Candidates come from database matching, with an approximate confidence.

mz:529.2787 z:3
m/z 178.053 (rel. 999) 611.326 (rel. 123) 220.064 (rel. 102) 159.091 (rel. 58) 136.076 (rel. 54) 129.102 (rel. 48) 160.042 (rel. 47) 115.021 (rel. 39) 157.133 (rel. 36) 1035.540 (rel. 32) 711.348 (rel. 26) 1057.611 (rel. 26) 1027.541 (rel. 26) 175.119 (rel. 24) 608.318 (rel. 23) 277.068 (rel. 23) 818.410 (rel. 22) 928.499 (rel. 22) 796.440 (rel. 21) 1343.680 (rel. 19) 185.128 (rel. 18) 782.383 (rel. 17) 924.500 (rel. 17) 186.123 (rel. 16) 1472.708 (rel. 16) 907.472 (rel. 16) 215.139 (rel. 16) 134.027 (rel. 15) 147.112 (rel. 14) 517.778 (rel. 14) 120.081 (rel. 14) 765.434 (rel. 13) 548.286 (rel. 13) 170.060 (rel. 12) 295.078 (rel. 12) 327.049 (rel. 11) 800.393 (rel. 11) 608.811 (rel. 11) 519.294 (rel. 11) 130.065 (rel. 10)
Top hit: LAWYQQK[+57.0215]PGNAPR (prob. 90%)
Mods: carbamidomethylation on K7 | Matched intensity: 21% | Bonds covered: 6 of 12 | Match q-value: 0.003 | Order not fixed by the main ion series: L1-A2, Y4-Q5, P8-P12
Explained peaks:
- 136.076: imm(Y)
- 157.133: a2
- 159.091: imm(W)
- 175.119: y1
- 185.128: b2
- 608.318: y10²⁺
- 611.326: y6
- 796.440: y7
- 907.472: y8-NH3
- 924.500: y8
- 1035.540: y9-NH3

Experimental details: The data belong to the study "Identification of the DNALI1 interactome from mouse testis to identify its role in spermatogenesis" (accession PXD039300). Organism of origin: Mus musculus. The enzyme used for digestion was trypsin. The peak lists were processed by MaxQuant, which moves fragments of known charge to their 1+ m/z.